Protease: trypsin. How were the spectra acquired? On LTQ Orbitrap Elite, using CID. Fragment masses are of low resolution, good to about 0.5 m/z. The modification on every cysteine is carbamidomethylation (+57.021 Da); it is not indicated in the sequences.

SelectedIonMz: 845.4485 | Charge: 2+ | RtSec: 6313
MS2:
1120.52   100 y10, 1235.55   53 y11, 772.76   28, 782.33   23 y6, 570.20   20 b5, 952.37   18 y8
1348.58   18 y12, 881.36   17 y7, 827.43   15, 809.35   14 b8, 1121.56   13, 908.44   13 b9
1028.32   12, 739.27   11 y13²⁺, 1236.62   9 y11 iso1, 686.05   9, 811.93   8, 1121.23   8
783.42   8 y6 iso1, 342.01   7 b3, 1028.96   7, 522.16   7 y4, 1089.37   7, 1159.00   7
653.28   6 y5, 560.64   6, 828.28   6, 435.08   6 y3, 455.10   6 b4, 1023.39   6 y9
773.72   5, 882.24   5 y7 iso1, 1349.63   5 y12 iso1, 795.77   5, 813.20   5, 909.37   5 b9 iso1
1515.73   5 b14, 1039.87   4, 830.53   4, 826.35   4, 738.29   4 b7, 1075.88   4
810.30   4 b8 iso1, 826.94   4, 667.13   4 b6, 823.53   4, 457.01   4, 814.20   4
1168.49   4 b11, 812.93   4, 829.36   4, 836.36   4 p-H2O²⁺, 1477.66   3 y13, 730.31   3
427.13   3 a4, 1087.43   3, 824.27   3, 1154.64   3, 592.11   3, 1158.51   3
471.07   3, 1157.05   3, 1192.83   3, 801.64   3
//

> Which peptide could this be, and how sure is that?
VLEIDPAAVEMSFIR - 99%

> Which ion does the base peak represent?
m/z 1120.52 represents y10, namely the last 10 residues (PAAVEMSFIR), charge 1+.